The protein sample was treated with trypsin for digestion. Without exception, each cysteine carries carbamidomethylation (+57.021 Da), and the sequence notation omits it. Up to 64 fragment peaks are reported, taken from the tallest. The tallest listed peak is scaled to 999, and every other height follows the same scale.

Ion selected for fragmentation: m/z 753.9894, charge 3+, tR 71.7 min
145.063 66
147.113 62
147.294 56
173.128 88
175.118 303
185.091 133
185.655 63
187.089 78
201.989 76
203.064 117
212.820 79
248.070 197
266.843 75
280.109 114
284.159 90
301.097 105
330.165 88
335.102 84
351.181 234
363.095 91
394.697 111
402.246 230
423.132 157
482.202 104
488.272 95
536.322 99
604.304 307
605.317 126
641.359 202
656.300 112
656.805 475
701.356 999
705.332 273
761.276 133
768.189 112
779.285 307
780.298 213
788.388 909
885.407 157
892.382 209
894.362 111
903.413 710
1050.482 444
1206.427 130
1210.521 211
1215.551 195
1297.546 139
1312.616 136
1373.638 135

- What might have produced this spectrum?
  ISDCSSEIASCFDSPSDNLR
Assignment confidence: near certain
Other candidates: none close

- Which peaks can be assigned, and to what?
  {"a(2)": 173.128, "y(1)": 175.118, "int SP": 185.091, "int SD": 203.064, "int CS": 248.070, "int SEI": 330.165, "int CSS": 335.102, "y(6)(2+)": 351.181, "int SDC": 363.095, "y(7)(2+)": 394.697, "y(3)": 402.246, "int CFD": 423.132, "y(5)": 604.304, "y(6)": 701.356, "b(7)-H2O": 761.276, "b(7)": 779.285, "y(7)": 788.388, "y(8)-H2O": 885.407, "y(8)": 903.413, "y(9)": 1050.482, "y(10)": 1210.521, "y(11)": 1297.546}

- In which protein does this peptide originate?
  Protein TPLATE (TPLATE, F4J8D3), residues 113 to 132 (not unique: other genes encoding it, 1).